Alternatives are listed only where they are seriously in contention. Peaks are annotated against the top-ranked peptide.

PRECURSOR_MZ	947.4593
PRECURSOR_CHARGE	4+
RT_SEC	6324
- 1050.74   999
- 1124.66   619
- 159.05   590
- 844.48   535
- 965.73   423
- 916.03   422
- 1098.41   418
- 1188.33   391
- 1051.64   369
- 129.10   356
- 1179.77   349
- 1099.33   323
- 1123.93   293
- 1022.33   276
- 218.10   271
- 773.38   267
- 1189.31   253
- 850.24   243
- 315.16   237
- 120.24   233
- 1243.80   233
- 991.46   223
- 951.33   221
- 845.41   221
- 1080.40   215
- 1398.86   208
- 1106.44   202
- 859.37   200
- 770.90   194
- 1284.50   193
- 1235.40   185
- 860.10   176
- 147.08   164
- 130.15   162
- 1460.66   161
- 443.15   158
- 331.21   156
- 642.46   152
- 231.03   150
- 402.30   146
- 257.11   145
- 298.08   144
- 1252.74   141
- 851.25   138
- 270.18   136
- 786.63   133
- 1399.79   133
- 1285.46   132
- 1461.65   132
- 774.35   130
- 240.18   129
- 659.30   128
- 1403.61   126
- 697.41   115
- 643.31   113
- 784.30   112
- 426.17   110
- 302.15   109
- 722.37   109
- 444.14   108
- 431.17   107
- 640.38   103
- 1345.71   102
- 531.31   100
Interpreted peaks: {"y1": 147.08, "y2": 218.10, "y3": 331.21, "y4": 402.30, "y5": 531.31, "y6": 659.30, "y7": 773.38, "y8": 844.48, "y9": 991.46, "y10": 1106.44, "y11": 1235.40, "y13": 1403.61, "y14": 1460.66, "y16^2": 859.37, "y17^2": 916.03, "y18^2": 965.73, "y19^2": 1022.33, "y20^2": 1050.74, "y21^2": 1123.93, "y22^2": 1188.33, "b2": 231.03, "b3": 302.15, "b4": 431.17, "b6": 722.37, "b7": 850.24, "b7^2": 426.17, "b8": 951.33, "b9": 1098.41, "b10": 1284.50, "b12^2": 770.90, "b24^2": 1398.86, "y1-18": 129.10, "b9-18": 1080.40, "immonium W": 159.05, "y7 iso1": 774.35, "y8 iso1": 845.41, "b7 iso1": 851.25, "b9 iso1": 1099.33, "b10 iso1": 1285.46, "y14 iso1": 1461.65}
Sequences that fit:
1. DDAEKYQTFWQQFGLVLKEGPAEDFANQEAIAK: near certain
Modifications: none
Formula: C172H252N42O55
Error: -3.5 ppm
Intensity explained: 69%
Backbone bonds with an ion: 28 of 32
Observed mass: 3785.808 Da
Residues whose order the peaks leave open: K5-Y6, K18-E19, P21-A22

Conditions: Digestion enzyme: trypsin. Acquisition details: instrument Orbitrap Fusion, fragmentation HCD. Fragment m/z values are accurate only to about 0.5.